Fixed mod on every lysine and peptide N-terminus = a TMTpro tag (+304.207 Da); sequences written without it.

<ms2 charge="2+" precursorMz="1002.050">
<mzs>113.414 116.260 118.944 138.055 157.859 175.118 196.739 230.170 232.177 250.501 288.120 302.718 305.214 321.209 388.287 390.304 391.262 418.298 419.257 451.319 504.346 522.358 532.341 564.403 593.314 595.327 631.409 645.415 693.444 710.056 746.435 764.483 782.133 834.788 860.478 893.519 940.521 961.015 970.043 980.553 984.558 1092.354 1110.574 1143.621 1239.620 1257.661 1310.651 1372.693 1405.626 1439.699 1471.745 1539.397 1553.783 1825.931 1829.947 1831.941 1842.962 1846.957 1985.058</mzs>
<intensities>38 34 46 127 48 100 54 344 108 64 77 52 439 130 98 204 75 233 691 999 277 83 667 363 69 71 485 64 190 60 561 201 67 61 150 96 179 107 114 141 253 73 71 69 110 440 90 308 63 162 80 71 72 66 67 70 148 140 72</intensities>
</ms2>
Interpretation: NIVN[Deamidated]NYSEAEIK
Conf.: very strong
Mods: deamidation on N4 | Formula: C76[13C]14H145N17[15N]4O29 | Explained intensity: 65% | Backbone bonds with an ion: 11 of 11 | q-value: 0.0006 | From protein: Epsin-2 (Epn2, Q8CHU3) | Protein positions: 12-23 | Species: Mus musculus | Observed mass: 2002.085 Da | Residues whose order the peaks leave open: none
Fragment matches:
  451.319 y1
  419.257 b1
  532.341 b2
  746.435 b4
  631.409 b3
  1257.661 y8
  305.214 tag ion
  564.403 y2
  1372.693 y9
  504.346 a2
  764.483 y4
  693.444 y3
  1439.699 b10
  860.478 b5
  980.553 y6
  1239.620 b8
  893.519 y5
  1310.651 b9
  1471.745 y10
  288.120 SEA internal
  391.262 a1
  1110.574 b7
  1143.621 y7

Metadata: The sample derives from Mus musculus. The sample: strain: C57BL/6J; genotype: wild type; mixed in run: ages 6, 15, 24 and 30 months. Protease: trypsin. Data were collected on Orbitrap Fusion Lumos.